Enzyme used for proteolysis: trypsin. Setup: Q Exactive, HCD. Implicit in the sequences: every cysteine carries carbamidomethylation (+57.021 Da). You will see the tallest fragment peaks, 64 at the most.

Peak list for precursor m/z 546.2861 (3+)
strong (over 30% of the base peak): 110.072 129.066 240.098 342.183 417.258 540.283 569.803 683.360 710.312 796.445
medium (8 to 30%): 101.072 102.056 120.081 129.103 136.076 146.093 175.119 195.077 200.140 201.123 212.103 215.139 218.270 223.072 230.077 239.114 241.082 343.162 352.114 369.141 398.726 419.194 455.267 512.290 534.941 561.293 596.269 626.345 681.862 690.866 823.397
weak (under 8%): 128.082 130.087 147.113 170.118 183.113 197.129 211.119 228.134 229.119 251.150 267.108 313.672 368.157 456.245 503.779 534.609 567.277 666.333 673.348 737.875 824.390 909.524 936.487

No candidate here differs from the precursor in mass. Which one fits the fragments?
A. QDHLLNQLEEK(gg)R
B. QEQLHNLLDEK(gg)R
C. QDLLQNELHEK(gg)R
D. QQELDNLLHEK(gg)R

Answer D: QQELDNLLHEK(gg)R.

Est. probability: 0.99
Fragment assignments: 101.072: a1, 102.056: E immonium, 110.072: H immonium, 175.119: y1, 200.140: int NL-CO, 201.123: int LD-CO, 228.134: int NL, 229.119: int LD, 230.077: int DN, 239.114: b2-H2O, 240.098: b2-NH3, 251.150: int LH, 267.108: int HE, 342.183: y4^2+, 343.162: int LDN, 368.157: b3-H2O, 369.141: b3-NH3, 398.726: y5^2+, 417.258: y2, 455.267: y6^2+, 456.245: int LDNL, 503.779: y7-NH3^2+, 512.290: y7^2+, 540.283: parent-H2O^3+, 561.293: y8-NH3^2+, 569.803: y8^2+, 596.269: b5-H2O, 626.345: y9^2+, 666.333: y4-NH3, 681.862: y10-H2O^2+, 683.360: y4, 690.866: y10^2+, 710.312: b6-H2O, 796.445: y5, 823.397: b7-H2O, 909.524: y6, 936.487: b8-H2O